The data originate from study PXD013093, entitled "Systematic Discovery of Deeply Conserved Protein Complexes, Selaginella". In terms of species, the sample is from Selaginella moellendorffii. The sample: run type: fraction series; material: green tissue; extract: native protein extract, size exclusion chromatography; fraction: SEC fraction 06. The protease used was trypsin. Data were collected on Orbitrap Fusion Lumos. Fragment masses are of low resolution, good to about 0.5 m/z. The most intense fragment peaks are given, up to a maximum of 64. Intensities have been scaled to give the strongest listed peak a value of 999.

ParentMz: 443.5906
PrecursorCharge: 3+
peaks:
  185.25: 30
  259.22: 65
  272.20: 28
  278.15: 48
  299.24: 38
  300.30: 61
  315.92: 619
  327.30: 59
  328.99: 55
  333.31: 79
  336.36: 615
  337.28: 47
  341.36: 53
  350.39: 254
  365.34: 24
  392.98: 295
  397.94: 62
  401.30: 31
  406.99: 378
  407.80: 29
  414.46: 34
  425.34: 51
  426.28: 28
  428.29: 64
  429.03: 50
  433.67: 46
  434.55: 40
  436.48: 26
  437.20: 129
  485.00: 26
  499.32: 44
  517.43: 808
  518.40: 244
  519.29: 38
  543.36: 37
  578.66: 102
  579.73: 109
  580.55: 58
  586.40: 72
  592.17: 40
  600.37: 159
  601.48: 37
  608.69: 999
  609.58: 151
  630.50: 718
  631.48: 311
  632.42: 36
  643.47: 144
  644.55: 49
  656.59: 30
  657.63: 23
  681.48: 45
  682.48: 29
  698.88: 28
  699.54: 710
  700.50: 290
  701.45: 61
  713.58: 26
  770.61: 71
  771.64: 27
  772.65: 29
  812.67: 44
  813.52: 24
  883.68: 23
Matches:
1. IGKDEGVLALWK (confidence 99%)
Mass error: -0.0 ppm; Intensity explained: 67%; Observed mass: 1327.750 Da
Ion assignments: 608.69 [y11(2+)] | 517.43 [y4] | 630.50 [y5] | 699.54 [b7] | 315.92 [y5(2+)] | 406.99 [b8(2+)] | 631.48 [y5 iso1] | 700.50 [b7 iso1] | 350.39 [b7(2+)] | 518.40 [y4 iso1] | 600.37 [b6] | 579.73 [y10(2+)] | 333.31 [y2] | 681.48 [b7-18] | 812.67 [b8] | 299.24 [b3] | 543.36 [b5] | 601.48 [b6 iso1] | 414.46 [b4] | 365.34 [y6(2+)] | 813.52 [b8 iso1] | 883.68 [b9]